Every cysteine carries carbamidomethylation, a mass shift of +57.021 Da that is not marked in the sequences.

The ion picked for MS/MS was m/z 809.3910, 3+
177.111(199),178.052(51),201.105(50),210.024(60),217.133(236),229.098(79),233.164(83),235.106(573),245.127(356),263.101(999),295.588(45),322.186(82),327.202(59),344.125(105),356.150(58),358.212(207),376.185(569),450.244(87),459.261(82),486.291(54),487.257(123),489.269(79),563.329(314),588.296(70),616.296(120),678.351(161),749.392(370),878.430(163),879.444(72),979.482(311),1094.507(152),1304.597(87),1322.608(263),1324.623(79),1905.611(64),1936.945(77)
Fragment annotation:
201.105	int(PM-CO)
217.133	int(PF-CO)
229.098	int(PM)
235.106	a2
245.127	int(PF)
263.101	b2
322.186	y2
344.125	int(PMD)
358.212	int(LPF)
376.185	b3
450.244	y3
487.257	int(PFLE)
489.269	b4
563.329	y4
616.296	int(PFLEE)
678.351	y5
749.392	y6
878.430	y7
979.482	y8
1094.507	y9
1304.597	y11-H2O
1322.608	y11
Call: DFLLPFLEEPMDTEADLQFR 0.99
Theoretical neutral mass: 2425.1512 Da; Error: +0.0 ppm; Intensity explained: 84%; Backbone bonds with an ion: 12 of 19; Protein match: 26S proteasome non-ATPase regulatory subunit 3 (Psmd3, P14685); Protein's organism: Mus musculus; Neutral mass: 2425.151 Da

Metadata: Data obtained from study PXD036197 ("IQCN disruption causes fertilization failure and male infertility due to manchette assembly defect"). Sample from Mus musculus. Experimental condition: strain: C57BL/6J; material: testis; time: 8 weeks of age; extract: calmodulin immunoprecipitation eluate. The proteins had been digested by trypsin. Data were collected on Q Exactive HF. Fragment m/z values are singly charged equivalents where a charge could be assigned, and as recorded otherwise.